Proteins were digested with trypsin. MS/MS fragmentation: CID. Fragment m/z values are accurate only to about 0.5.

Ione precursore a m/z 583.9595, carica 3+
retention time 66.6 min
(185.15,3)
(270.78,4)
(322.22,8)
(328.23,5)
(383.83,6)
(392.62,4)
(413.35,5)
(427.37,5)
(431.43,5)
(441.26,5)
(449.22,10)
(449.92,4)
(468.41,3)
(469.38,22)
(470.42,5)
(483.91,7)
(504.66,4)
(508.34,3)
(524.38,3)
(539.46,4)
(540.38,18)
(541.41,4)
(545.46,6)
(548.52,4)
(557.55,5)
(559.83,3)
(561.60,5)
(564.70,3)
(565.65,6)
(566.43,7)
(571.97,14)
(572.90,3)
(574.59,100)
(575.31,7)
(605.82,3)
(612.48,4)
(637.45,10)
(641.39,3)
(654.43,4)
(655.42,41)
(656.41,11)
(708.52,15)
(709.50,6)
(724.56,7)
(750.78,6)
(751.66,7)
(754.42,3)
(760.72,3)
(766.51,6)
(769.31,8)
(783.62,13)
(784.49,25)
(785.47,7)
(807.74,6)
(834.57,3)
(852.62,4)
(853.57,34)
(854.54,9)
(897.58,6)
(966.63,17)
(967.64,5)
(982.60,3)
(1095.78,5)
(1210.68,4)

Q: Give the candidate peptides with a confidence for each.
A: {"IVR(+10.01)EESELEDAFHR(+10.01)": 0.99}

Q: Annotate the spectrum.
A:
- 655.42: y5+
- 853.57: b7+
- 784.49: y6+
- 469.38: y3+
- 540.38: y4+
- 966.63: b8+
- 783.62: b13++
- 656.41: y5+ isotope
- 637.45: b5+
- 449.22: y7++
- 854.54: b7+ isotope
- 322.22: y2+
- 785.47: y6+ isotope
- 724.56: b6+
- 483.91: b8++
- 766.51: y6-H2O+
- 897.58: y7+
- 470.42: y3+ isotope
- 427.37: b7++
- 1095.78: b9+
- 967.64: b8+ isotope
- 328.23: y5++
- 557.55: y9++
- 270.78: y4++
- 1210.68: b10+
- 541.41: y4+ isotope
- 185.15: y1+
- 641.39: b11++
- 508.34: b4+

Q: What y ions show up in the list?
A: y1, y2, y3, y4, y5, y6, y7 and y9.

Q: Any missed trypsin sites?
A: There are none.